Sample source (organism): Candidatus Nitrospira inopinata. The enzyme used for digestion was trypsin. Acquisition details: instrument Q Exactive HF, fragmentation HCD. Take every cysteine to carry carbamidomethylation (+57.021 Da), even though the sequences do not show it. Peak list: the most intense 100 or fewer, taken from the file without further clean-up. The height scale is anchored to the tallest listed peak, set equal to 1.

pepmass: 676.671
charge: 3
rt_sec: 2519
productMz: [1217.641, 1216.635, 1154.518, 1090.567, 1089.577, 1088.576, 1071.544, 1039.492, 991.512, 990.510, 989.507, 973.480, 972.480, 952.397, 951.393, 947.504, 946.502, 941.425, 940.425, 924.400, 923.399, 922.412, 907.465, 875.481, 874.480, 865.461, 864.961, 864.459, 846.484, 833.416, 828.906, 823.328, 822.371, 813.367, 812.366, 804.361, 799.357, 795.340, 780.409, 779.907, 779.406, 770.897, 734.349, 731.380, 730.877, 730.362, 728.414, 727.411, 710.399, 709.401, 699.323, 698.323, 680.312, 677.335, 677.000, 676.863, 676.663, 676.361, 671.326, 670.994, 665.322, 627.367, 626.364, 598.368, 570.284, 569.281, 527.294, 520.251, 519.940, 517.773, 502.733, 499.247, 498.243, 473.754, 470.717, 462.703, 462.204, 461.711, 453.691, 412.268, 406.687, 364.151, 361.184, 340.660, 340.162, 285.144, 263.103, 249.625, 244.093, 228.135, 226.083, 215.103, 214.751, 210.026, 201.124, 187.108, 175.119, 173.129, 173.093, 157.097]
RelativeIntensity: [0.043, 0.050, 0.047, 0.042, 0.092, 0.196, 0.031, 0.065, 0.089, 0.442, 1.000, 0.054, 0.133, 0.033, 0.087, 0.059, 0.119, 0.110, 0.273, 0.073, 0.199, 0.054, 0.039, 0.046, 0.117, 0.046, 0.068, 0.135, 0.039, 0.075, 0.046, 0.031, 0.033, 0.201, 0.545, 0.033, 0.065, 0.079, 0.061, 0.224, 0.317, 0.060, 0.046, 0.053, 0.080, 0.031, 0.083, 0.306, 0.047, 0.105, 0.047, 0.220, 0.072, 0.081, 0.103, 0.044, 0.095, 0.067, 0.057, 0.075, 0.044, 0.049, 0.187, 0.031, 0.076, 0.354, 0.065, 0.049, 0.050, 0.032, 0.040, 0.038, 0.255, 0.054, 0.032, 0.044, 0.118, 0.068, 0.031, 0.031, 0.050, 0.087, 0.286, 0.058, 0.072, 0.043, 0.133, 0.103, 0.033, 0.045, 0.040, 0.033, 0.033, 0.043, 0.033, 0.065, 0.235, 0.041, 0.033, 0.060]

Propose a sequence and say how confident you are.
[Carbamyl]-LVRDVTFDVQNEAHGER, 90%

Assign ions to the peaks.
* 175.119 = y1
* 361.184 = y3
* 498.243 = y4
* 249.625 = y4(2+)
* 569.281 = y5
* 285.144 = y5(2+)
* 698.323 = y6
* 812.366 = y7
* 406.687 = y7(2+)
* 940.425 = y8
* 470.717 = y8(2+)
* 1039.492 = y9
* 520.251 = y9(2+)
* 1154.518 = y10
* 157.097 = b1
* 412.268 = b3
* 527.294 = b4
* 626.364 = b5
* 727.411 = b6
* 874.480 = b7
* 989.507 = b8
* 1088.576 = b9
* 1216.635 = b10
* 730.362 = b12(2+)
* 680.312 = y6-H2O
* 795.340 = y7-NH3
* 922.412 = y8-H2O
* 923.399 = y8-NH3
* 461.711 = y8-H2O(2+)
* 462.204 = y8-NH3(2+)
* 709.401 = b6-H2O
* 972.480 = b8-NH3
* 1071.544 = b9-NH3
* 598.368 = a5
* 846.484 = a7
* 670.994 = precursor-NH3(3+)
* 173.129 = internal VT-CO
* 187.108 = internal DV-CO
* 201.124 = internal VT
* 215.103 = internal DV
* 226.083 = internal NE-H2O
* 228.135 = internal VQ
* 244.093 = internal NE
* 263.103 = internal FD
* 364.151 = internal TFD
* 462.703 = y8-NH3(2+)+i
* 499.247 = y4+i
* 570.284 = y5+i
* 627.367 = b5+i
* 671.326 = precursor-NH3(3+)+i
* 699.323 = y6+i
* 710.399 = b6-H2O+i
* 728.414 = b6+i
* 813.367 = y7+i
* 875.481 = b7+i
* 924.400 = y8-NH3+i
* 941.425 = y8+i
* 973.480 = b8-NH3+i
* 990.510 = b8+i
* 991.512 = b8+2i
* 1089.577 = b9+i
* 1217.641 = b10+i

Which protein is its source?
Malate dehydrogenase (Oxaloacetate-decarboxylating) (maeB, A0A0S4KVN0), residues 52 to 68.

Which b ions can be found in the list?
b1, b3, b4, b5, b6, b7, b8, b9, b10 and b12.

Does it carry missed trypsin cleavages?
Cleavage did not occur after R3; the total is 1.